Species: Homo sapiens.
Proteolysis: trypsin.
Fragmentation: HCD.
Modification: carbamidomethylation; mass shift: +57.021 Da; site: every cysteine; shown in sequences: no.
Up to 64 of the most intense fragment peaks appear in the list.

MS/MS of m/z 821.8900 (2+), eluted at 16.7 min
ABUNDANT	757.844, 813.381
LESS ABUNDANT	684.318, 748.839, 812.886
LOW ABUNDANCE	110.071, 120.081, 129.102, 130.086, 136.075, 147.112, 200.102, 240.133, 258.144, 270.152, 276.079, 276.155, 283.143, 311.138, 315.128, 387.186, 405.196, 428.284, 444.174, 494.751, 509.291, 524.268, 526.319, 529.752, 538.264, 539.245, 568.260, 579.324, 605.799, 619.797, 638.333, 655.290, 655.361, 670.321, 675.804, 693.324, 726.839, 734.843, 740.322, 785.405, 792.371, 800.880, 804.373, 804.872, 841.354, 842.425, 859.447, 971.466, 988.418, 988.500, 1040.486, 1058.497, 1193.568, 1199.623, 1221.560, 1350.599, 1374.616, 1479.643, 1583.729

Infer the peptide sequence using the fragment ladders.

Neutral mass 1641.765 Da (precursor m/z 821.8900, 2+).

We read the y series from the C-terminus, starting from water plus a proton (19.018):
y1 147.112: +128.094 = K
y2 276.155: +129.043 = E
y3 405.196: +129.041 = E
y4 568.260: +163.064 = Y
y5 655.290: +87.030 = S
y 841.354: +186.064 = possibly W, or A + D, or E + G
y 988.418: +147.064 = F
What is left from the last y ion to MH+: 654.35 = an open gap

b ladder from the N-terminus, baseline proton = 1.007:
b 526.319: +525.312 = an open gap
b 655.361: +129.042 = E
b 859.447: +204.086 = possibly F + G
b 988.500: +129.053 = E

Given the precursor mass, the b ion at 859.447 and the y ion at 841.354 break bonds that are 57.02 apart: G

What the steps support is [525.312 Da]EFGESYEEK; they leave the rest open.

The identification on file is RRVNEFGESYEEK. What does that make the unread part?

- RRVN: calculated 525.314, observed 525.312
Whole peptide: calculated 1641.775 Da, measured 1641.765.

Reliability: 99%
Matched peaks: {"147.11": "y1", "276.16": "y2", "405.20": "y3", "568.26": "y4", "655.29": "y5", "841.35": "y7", "988.42": "y8", "526.32": "b4", "655.36": "b5", "859.45": "b7", "988.50": "b8", "494.75": "b8(2+)", "538.26": "b9(2+)", "619.80": "b10(2+)", "684.32": "b11(2+)", "748.84": "b12(2+)", "129.10": "y1-H2O", "130.09": "y1-NH3", "258.14": "y2-H2O", "387.19": "y3-H2O", "734.84": "y12-H2O(2+)", "509.29": "b4-NH3", "638.33": "b5-NH3", "785.41": "b6-NH3", "842.43": "b7-NH3", "971.47": "b8-NH3", "1058.50": "b9-NH3", "529.75": "b9-NH3(2+)", "1221.56": "b10-NH3", "1350.60": "b11-NH3", "675.80": "b11-NH3(2+)", "1479.64": "b12-NH3", "740.32": "b12-NH3(2+)", "812.89": "parent-H2O(2+)", "813.38": "parent-NH3(2+)", "120.08": "imm. F", "136.08": "imm. Y"}